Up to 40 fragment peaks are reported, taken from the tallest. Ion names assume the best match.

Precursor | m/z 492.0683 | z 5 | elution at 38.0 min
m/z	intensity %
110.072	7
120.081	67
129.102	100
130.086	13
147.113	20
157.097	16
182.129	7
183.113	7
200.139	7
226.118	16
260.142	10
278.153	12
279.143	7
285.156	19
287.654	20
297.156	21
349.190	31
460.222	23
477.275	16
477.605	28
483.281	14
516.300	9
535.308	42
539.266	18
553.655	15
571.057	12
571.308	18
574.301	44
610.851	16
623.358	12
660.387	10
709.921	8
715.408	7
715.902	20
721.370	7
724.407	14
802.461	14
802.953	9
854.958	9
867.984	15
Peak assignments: y1 +K = 147.113, y2 +M = 278.153, y3 +A = 349.190, y5 +PQ = 574.301, y5++ = 287.654, y6 +F = 721.370, b2 +GV = 157.097, b3 +Q = 285.156, b13++ = 709.921, b14+++ +Q = 516.300, b15++ +G = 802.461, b15+++ = 535.308, b16++ +M = 867.984, y1-NH3 = 130.086, y2-H2O = 260.142, y4-NH3 = 460.222, y5-NH3++ = 279.143, a2 = 129.102, int(PQ) = 226.118, int(PQA) = 297.156, immonium H = 110.072, immonium F = 120.081
Match: GVQVMKVGKLQLHQGMFPQAMK via the M+1 peak (confidence 90%)
PTMs: none; Theoretical neutral mass: 2454.3062 Da; Backbone bonds with an ion: 10 of 21; Taxon: Homo sapiens; Observed mass: 2455.305 Da (M+1 peak)

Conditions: Organism: Homo sapiens. For digestion, trypsin was used. Dissociation method: HCD.